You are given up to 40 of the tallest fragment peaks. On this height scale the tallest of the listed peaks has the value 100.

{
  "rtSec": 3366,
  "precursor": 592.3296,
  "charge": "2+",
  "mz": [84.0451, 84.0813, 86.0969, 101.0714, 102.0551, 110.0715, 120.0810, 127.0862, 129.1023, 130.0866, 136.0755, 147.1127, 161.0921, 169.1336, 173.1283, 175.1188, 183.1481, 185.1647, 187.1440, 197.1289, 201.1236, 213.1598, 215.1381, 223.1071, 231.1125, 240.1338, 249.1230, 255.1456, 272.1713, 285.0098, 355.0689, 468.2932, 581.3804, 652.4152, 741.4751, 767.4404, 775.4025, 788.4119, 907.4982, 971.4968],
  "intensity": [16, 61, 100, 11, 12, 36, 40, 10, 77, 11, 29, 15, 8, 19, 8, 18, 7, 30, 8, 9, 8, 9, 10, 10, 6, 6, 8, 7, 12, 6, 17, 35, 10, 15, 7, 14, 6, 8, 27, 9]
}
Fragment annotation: y1 175.1188 | y2 272.1713 | y4 468.2932 | y5 581.3804 | y6 652.4152 | y7 767.4404 | y9 971.4968 | b2 213.1598 | y2-NH3 255.1456 | y9-CH4SO 907.4982 | a2 185.1647 | imm(L/I) 86.0969
Rank 1: VLGM[+15.9949]DALPVPR
Est. probability: 99%
Alternative assignments: nothing close
PTMs: oxidation on M4; Molecular formula: C52H90N14O15S; Share of listed intensity explained: 38%; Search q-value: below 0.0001; From protein: DZF domain-containing protein (DPMN_110979, A0A9D4QNK2); Protein's organism: Dreissena polymorpha; Order not fixed by the main ion series: V1-L2, G3-M4, P8-V9

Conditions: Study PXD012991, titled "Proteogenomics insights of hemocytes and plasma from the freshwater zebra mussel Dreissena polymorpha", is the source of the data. Organism of origin: Dreissena polymorpha. Digestion: trypsin. These spectra were measured on Q Exactive.